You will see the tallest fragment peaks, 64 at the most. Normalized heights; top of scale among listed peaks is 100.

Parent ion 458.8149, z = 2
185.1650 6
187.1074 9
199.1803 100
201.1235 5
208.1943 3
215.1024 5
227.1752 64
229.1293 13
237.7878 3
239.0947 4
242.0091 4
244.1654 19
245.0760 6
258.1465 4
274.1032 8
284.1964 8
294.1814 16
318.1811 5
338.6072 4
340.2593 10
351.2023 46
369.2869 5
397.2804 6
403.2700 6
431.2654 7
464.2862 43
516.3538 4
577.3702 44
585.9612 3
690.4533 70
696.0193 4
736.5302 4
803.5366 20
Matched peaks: {"294.1814": "y2", "351.2023": "y3", "464.2862": "y4", "577.3702": "y5", "690.4533": "y6", "803.5366": "y7", "227.1752": "b2", "340.2593": "b3", "199.1803": "a2", "284.1964": "internal LIG", "318.1811": "internal IGF", "397.2804": "internal ILIG", "431.2654": "internal LIGF"}
Ranked matches:
1. LLILIGFK | near certain
PTMs: none | Formula: C47H81N9O9 | Calculated mass: 915.6157 Da | Mass error: -0.5 ppm | Matched intensity: 79% | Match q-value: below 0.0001 | From protein: Ferredoxin--NADP reductase (CT1512, Q8KCB2) | Residues: 255-262 | Protein's organism: Chlorobaculum tepidum | Measured neutral mass: 915.615 Da | Stretches of unproven order: F7-K8

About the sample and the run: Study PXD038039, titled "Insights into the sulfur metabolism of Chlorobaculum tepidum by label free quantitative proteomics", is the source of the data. The sample material stems from Chlorobaculum tepidum TLS. Sample details: material: whole cell lysate; time: 20 hours post incubation. The enzyme used for digestion was trypsin. Fragmentation type: HCD.